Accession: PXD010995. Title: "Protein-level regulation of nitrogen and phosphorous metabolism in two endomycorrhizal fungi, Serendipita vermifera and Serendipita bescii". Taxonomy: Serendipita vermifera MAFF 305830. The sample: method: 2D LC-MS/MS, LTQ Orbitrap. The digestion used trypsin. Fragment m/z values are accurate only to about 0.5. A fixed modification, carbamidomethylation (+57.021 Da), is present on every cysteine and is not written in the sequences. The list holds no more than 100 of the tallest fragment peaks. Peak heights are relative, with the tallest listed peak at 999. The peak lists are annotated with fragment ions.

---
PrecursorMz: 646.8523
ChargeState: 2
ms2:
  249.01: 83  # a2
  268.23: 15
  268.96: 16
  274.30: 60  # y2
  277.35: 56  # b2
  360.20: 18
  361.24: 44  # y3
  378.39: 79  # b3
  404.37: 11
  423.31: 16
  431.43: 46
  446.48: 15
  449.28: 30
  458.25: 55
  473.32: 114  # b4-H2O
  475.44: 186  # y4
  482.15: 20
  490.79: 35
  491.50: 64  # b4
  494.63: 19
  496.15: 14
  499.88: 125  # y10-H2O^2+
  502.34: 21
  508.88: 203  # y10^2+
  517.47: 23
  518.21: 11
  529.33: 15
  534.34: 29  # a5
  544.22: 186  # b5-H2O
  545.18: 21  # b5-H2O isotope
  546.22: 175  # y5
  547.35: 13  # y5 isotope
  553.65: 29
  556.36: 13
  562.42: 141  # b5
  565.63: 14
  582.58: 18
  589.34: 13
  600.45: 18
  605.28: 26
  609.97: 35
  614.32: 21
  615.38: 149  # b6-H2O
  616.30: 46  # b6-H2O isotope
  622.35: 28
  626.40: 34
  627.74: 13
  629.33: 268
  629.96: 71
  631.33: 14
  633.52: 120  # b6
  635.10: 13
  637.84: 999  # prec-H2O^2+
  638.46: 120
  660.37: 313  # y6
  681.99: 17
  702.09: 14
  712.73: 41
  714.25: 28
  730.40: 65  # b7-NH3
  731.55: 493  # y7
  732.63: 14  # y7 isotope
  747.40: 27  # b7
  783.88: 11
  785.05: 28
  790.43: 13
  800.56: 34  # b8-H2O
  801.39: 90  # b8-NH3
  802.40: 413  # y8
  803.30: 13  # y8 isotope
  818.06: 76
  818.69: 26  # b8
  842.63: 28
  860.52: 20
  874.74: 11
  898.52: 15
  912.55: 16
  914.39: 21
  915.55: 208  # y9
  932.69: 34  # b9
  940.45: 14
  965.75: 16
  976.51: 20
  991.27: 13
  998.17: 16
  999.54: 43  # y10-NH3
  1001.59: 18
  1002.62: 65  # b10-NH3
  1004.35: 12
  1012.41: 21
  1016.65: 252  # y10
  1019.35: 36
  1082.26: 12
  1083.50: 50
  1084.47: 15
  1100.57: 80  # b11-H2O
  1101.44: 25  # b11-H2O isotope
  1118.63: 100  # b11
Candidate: YLTLAANANSVR
Match probability: 99%
Other possibilities: none
PTMs: none
Chemical formula: C56H93N17O18
Calculated mass: 1291.6884 Da
Backbone bonds with an ion: 10 of 11
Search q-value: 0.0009
Precursor neutral mass: 1291.690 Da